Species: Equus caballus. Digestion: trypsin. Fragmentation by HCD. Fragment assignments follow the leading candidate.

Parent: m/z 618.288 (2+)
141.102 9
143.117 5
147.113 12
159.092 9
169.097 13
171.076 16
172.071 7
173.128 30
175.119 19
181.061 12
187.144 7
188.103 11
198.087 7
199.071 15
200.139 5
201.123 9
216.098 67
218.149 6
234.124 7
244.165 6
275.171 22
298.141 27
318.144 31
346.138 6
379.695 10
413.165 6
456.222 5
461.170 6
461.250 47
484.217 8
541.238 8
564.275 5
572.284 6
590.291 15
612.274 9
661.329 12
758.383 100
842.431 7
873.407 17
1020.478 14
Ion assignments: 147.113 -> y1 +K, 218.149 -> y2 +A, 275.171 -> y3 +G, 461.250 -> y4 +W, 590.291 -> y5 +E, 661.329 -> y6 +A, 758.383 -> y7 +P, 379.695 -> y7 2+, 873.407 -> y8 +D, 1020.478 -> y9 +F, 216.098 -> b2 +TN, 200.139 -> y2-H2O, 201.123 -> y2-NH3, 572.284 -> y5-H2O, 198.087 -> b2-H2O, 199.071 -> b2-NH3, 346.138 -> b3-NH3, 461.170 -> b4-NH3, 188.103 -> a2, 141.102 -> internal-PA-CO, 169.097 -> internal-PA, 298.141 -> internal-PAE, 413.165 -> internal-DPAE, 484.217 -> internal-PAEW, 541.238 -> internal-PAEWG, 612.274 -> internal-PAEWGA, 159.092 -> imm. W
Rank 1: TNFDPAEWGAK (prob. 0.99)
Modified residues: none
Share of listed intensity explained: 75%
From protein: Sperm surface protein Sp17 (SPA17, F6U860)
Location: 53-63
Precursor neutral mass: 1234.561 Da